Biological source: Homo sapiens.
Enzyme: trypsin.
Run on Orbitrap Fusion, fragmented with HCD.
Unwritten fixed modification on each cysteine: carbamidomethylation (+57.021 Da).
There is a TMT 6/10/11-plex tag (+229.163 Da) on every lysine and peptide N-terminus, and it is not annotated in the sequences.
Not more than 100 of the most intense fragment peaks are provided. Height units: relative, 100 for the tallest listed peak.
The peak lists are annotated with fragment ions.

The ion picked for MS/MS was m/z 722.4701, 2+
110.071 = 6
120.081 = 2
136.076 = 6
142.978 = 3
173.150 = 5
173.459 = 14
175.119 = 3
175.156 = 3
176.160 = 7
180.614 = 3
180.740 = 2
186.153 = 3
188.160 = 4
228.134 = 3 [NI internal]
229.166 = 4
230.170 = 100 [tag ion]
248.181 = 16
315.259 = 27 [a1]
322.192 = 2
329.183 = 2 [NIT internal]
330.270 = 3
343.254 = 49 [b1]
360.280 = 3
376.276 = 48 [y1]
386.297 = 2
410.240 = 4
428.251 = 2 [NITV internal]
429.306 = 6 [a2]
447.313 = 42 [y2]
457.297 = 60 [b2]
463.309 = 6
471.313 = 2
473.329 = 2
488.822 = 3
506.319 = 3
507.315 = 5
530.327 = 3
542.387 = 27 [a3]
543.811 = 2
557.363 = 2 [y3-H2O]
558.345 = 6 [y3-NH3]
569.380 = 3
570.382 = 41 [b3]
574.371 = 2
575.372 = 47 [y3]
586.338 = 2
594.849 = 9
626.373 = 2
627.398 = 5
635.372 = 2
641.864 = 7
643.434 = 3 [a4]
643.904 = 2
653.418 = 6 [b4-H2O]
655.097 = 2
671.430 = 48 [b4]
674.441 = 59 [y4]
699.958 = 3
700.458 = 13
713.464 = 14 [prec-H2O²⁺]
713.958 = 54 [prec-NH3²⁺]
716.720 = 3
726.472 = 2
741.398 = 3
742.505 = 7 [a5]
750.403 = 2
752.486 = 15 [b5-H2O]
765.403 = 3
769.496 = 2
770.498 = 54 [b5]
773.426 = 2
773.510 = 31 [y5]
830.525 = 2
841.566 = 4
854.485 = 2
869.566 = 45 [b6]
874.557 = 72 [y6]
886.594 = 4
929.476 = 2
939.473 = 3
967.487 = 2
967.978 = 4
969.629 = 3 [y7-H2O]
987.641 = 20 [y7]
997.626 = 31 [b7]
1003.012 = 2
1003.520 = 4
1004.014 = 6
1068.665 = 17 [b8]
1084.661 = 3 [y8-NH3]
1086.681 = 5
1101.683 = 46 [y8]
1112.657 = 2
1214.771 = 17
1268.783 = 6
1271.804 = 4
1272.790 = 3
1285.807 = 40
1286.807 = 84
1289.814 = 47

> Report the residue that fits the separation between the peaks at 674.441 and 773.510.
The match is valine (V): gap 99.069, residue mass 99.068.

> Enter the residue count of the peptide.
The peptide is 9 residues long.

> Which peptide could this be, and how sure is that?
LNITVVQAK (99%)

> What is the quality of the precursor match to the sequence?
Error in ppm: +2.1 (calculated m/z 722.4686).

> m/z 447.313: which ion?
m/z 447.313 is labelled y2, which refers to the last 2 residues (AK), charge 1+.